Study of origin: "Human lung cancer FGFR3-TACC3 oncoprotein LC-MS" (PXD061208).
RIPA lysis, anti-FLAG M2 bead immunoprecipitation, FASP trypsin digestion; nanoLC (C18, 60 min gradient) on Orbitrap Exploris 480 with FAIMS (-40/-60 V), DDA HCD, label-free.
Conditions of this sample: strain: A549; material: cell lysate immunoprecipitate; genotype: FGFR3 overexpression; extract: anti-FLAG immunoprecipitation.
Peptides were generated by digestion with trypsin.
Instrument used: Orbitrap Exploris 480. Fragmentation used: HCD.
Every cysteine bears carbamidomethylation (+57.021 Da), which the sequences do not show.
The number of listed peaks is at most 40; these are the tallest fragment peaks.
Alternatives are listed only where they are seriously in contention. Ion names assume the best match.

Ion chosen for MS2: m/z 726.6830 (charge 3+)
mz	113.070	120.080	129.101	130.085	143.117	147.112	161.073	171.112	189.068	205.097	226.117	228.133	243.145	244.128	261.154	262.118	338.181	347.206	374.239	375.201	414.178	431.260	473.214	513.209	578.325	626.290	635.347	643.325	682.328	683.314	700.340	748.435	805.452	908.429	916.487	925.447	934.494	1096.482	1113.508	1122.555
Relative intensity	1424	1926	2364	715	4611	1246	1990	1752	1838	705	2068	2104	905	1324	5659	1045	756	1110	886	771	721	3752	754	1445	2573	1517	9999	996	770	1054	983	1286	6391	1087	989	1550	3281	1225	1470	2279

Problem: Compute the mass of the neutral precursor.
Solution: Subtract 1.00728 from the m/z and multiply the result by 3: 2177.027 Da.

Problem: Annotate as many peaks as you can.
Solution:
y1 +K	147.112
y2 +N	261.154
y3 +I	374.239
y4 +G	431.260
y5 +F	578.325
y6 +G	635.347
y7 +I	748.435
y8 +G	805.452
y9 +E	934.494
y11 +GM	1122.555
b2 +GI	171.112
b3 +G	228.133
b7	643.325
b8 +G	700.340
b11 +PAG	925.447
b13 +MG	1113.508
y1-18	129.101
y1-17	130.085
y2-18	243.145
y2-17	244.128
y9-18	916.487
b6-17	513.209
b7-17	626.290
b8-18	682.328
b8-17	683.314
b11-17	908.429
b13-17	1096.482
a2	143.117
internal-GM-28	161.073
internal-GM	189.068
internal-GF	205.097
internal-GPA	226.117
internal-GFG	262.118
internal-GIGF	375.201
internal-PAGMG	414.178
imm. F	120.080

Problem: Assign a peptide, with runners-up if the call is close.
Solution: GIGMGNIGPAGMGMEGIGFGINK, probability 0.99

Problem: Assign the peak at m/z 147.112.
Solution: Ion y1 is the peak at m/z 147.112: the last residue (K), charge 1+.

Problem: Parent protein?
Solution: Heterogeneous nuclear ribonucleoprotein M (HNRNPM, P52272), residues 323 to 345.